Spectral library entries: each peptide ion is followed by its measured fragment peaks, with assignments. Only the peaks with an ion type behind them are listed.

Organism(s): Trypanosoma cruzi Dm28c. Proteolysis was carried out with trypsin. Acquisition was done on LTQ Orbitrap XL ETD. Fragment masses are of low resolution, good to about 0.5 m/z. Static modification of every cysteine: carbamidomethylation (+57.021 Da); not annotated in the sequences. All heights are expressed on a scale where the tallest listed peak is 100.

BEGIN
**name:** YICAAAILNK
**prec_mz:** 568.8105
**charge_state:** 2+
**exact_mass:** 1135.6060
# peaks
(249.2, 32) = a2
(277.2, 17) = b2
(374.3, 25) = y3
(430.9, 32) = y8(2+)
(437.1, 21) = b3
(438.1, 6) = b3 iso1
(487.4, 25) = y4
(488.4, 9) = y4 iso1
(508.3, 9) = b4
(629.4, 25) = y6
(630.5, 7) = y6 iso1
(650.3, 13) = b6
(700.4, 34) = y7
(701.5, 12) = y7 iso1
(763.5, 9) = b7
(860.5, 100) = y8
(861.5, 26) = y8 iso1
END
Certainty: 0.99

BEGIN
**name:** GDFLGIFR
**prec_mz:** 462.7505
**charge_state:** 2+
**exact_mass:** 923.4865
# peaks
(320.1, 17) = b3
(322.2, 17) = y2
(376.8, 18) = y6(2+)
(405.2, 14) = a4
(415.2, 12) = b4-H2O
(433.2, 31) = b4
(435.3, 11) = y3
(436.3, 2) = y3 iso1
(490.3, 6) = b5
(492.3, 100) = y4
(493.3, 20) = y4 iso1
(585.3, 4) = b6-H2O
(586.3, 1) = b6-H2O iso1
(603.3, 12) = b6
(604.3, 2) = b6 iso1
(605.4, 16) = y5
(606.5, 5) = y5 iso1
(752.5, 5) = y6
(753.6, 1) = y6 iso1
END
Certainty: 0.99